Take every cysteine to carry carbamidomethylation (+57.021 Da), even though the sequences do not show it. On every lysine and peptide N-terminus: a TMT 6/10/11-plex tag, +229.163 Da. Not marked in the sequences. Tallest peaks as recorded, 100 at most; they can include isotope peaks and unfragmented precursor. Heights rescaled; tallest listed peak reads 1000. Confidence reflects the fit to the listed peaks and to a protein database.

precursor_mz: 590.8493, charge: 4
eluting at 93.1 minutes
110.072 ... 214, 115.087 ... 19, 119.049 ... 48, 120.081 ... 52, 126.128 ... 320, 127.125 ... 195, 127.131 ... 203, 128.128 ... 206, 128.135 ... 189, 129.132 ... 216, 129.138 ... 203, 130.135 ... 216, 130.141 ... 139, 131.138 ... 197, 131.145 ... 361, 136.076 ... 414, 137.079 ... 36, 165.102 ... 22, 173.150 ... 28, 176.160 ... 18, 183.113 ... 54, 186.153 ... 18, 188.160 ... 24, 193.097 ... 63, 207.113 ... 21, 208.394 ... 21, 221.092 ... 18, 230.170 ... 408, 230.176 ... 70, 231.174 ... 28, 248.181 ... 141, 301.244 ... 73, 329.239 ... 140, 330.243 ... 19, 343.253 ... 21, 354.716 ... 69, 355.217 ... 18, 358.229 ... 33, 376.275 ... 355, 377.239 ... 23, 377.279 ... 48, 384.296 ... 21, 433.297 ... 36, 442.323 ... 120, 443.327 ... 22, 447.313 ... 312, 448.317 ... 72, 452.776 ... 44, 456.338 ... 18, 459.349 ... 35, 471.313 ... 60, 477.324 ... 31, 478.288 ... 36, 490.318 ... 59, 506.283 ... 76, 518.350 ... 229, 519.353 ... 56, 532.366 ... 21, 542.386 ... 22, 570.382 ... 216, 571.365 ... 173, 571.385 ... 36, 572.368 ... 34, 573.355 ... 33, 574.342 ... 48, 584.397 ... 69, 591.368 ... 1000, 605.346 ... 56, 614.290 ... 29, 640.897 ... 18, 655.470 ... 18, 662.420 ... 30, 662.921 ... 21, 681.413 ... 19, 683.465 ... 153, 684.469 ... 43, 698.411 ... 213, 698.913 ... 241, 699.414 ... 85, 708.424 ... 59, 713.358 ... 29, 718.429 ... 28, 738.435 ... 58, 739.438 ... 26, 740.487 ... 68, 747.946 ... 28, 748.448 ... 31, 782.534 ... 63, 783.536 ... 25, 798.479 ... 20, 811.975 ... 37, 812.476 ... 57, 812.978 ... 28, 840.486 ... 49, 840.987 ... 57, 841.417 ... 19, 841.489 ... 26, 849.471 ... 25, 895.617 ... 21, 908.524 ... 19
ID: VIQIVINRDDVQGYAAK
Confidence: confident, 99%
Molecular formula: C100[13C]8H180N26[15N]2O30 | Calculated monoisotopic mass: 2359.3629 Da | Mass error: +2.2 ppm | Explained intensity: 68% | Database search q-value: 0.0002 | Source protein: AP-2 complex subunit alpha-2 (AP2A2, O94973) | Location: 464-480 | Species: Homo sapiens
Marked peaks: 126.13 [tag reporter]; 127.13 [tag reporter]; 127.13 [tag reporter]; 128.13 [tag reporter]; 128.14 [tag reporter]; 129.13 [tag reporter]; 129.14 [tag reporter]; 130.14 [tag reporter]; 130.14 [tag reporter]; 131.14 [tag reporter]; 131.15 [tag reporter]; 136.08 [Y immonium]; 137.08 [Y immonium+i]; 193.10 [internal-GY-CO]; 221.09 [internal-GY]; 230.17 [whole tag]; 231.17 [whole tag+i]; 301.24 [a1]; 329.24 [b1]; 330.24 [b1+i]; 376.28 [y1]; 377.28 [y1+i]; 442.32 [b2]; 443.33 [b2+i]; 447.31 [y2]; 448.32 [y2+i]; 518.35 [y3]; 519.35 [y3+i]; 542.39 [a3]; 570.38 [b3]; 571.39 [b3+i]; 640.90 [b9(2+)]; 655.47 [a4]; 681.41 [y4]; 683.47 [b4]; 684.47 [b4+i]; 698.41 [b10(2+)]; 698.91 [b10(2+)+i]; 699.41 [b10(2+)+2i]; 738.44 [y5]; 739.44 [y5+i]; 747.95 [b11(2+)]; 748.45 [b11(2+)+i]; 782.53 [b5]; 783.54 [b5+i]; 811.98 [b12(2+)]; 812.48 [b12(2+)+i]; 812.98 [b12(2+)+2i]; 840.49 [b13(2+)]; 840.99 [b13(2+)+i]; 841.49 [b13(2+)+2i]; 849.47 [y6-NH3]; 895.62 [b6]

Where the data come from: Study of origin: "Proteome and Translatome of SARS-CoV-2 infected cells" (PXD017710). Sampled organism(s): Homo sapiens. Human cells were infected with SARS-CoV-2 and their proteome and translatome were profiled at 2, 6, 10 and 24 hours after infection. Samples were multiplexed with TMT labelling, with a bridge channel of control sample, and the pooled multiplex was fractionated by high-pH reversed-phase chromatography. Recorded for this sample: run type: fraction series; material: cells; fraction: 6. Protease: trypsin. Instrument: Q Exactive HF; fragmentation: HCD.